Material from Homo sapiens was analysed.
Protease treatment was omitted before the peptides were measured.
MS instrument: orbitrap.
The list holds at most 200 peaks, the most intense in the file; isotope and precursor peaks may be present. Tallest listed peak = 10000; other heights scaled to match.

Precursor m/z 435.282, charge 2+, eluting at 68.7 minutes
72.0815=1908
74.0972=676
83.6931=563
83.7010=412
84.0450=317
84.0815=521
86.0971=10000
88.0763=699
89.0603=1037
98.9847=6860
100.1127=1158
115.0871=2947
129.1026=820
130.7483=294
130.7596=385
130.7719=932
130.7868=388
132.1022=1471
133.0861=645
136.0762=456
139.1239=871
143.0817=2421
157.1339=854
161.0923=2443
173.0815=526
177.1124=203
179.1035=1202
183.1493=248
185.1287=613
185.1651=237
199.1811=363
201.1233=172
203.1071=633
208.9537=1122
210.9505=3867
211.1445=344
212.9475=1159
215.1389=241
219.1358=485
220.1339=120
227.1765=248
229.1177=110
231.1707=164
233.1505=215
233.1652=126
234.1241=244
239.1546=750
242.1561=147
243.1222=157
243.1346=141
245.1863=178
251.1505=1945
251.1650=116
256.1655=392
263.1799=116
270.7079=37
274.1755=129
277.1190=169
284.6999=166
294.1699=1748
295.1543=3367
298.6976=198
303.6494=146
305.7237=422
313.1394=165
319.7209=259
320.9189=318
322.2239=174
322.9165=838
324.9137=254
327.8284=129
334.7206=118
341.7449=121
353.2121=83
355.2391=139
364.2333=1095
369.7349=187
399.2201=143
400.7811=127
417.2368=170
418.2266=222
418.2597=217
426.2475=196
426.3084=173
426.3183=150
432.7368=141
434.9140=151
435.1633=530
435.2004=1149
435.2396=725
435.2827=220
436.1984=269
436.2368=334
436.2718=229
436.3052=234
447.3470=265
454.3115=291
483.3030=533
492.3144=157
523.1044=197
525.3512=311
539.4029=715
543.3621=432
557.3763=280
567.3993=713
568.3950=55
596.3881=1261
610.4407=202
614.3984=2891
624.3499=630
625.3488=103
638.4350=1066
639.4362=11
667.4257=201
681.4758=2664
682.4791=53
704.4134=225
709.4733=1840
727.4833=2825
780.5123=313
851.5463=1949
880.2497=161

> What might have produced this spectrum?
AALARLLAA
Posterior probability: 0.99

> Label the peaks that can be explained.
161.0923 → y2
274.1755 → y3
543.3621 → y5
614.3984 → y6
727.4833 → y7
143.0817 → b2
256.1655 → b3
483.3030 → b5
242.1561 → b5^2+
596.3881 → b6
298.6976 → b6^2+
709.4733 → b7
355.2391 → b7^2+
780.5123 → b8
233.1505 → b5-18^2+
115.0871 → a2
568.3950 → a6
681.4758 → a7
435.2827 → precursor^2+
454.3115 → internal LARL
86.0971 → Imm-L/I
682.4791 → a7 isotope

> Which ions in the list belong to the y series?
y2, y3, y5, y6 and y7.